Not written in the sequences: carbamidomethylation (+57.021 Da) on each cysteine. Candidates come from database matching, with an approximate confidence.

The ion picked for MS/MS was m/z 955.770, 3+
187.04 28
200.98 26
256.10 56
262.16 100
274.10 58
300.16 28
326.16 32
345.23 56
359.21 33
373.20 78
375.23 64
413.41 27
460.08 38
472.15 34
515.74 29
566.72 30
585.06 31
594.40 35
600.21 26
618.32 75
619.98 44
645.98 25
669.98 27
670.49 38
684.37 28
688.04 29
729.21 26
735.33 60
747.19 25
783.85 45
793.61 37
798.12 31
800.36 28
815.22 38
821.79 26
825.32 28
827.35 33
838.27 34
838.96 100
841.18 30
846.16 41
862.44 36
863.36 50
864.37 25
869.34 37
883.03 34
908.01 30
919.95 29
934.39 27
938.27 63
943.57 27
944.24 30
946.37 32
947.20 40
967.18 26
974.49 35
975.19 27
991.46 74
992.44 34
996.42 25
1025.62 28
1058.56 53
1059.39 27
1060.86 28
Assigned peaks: {"262.16": "y2", "375.23": "y3", "735.33": "y6", "863.36": "y7", "991.46": "y8", "274.10": "b3", "373.20": "b4", "618.32": "b7", "747.19": "b8", "862.44": "b9", "1058.56": "b11", "938.27": "b19(2+)", "256.10": "b3-H2O", "600.21": "b7-H2O", "864.37": "y7 isotope", "992.44": "y8 isotope", "1059.39": "b11 isotope"}
Peptide: GTDVSSAEDPVESTAVVTEQQDNMIDK (99%)
Modified residues: none; Share of listed intensity explained: 37%; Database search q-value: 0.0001; Protein's organism: Mus musculus; Measured neutral mass: 2864.288 Da

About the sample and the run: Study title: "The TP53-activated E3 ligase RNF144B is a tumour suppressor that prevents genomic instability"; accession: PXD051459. The sample comes from Mus musculus. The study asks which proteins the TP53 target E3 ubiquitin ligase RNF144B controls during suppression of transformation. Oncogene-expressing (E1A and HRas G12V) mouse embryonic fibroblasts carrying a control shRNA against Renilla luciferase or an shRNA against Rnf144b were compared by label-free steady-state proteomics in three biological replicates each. Experimental condition: material: oncogene-expressing (E1A, HRas G12V) mouse embryonic fibroblasts; genotype: Rnf144b knockdown (shRNA); medium: DMEM with 10% FBS. Enzymatic digestion was performed using trypsin. MS instrument: Orbitrap Eclipse | fragmentation: HCD. Low-resolution MS/MS; allow 0.5 m/z on fragment masses.